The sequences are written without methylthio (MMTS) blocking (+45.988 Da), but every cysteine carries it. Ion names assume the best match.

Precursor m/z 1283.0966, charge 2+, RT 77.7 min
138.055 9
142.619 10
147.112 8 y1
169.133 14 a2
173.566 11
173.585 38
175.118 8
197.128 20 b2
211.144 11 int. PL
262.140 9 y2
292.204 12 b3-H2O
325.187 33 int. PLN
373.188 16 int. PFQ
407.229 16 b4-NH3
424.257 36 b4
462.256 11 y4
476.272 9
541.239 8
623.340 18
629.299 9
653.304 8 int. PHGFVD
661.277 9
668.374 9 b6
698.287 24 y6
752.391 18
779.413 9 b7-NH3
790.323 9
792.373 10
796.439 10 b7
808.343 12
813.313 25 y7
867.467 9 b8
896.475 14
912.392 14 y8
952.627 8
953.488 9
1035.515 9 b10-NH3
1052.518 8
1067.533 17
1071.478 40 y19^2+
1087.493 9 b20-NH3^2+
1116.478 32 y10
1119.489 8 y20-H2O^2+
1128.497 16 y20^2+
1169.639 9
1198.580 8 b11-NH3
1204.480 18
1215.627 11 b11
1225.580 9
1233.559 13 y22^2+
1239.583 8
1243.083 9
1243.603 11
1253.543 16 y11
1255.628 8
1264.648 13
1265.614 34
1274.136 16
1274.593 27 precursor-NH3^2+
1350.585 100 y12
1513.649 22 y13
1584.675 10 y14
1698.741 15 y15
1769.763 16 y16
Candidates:
- VPLNPFQANAYPHGFVDCSSIDK (0.99)
Theoretical neutral mass: 2564.1828 Da; Share of listed intensity explained: 64%; Cleavages seen: 18 of 22; Residues whose order the peaks leave open: P5-F6, G14-F15, C18-S19, S20-I21

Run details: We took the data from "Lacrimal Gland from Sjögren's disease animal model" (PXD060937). Species: Mus musculus. Peptides were produced with trypsin as the protease. Spectra were acquired by HCD fragmentation; the instrument was Orbitrap Fusion ETD.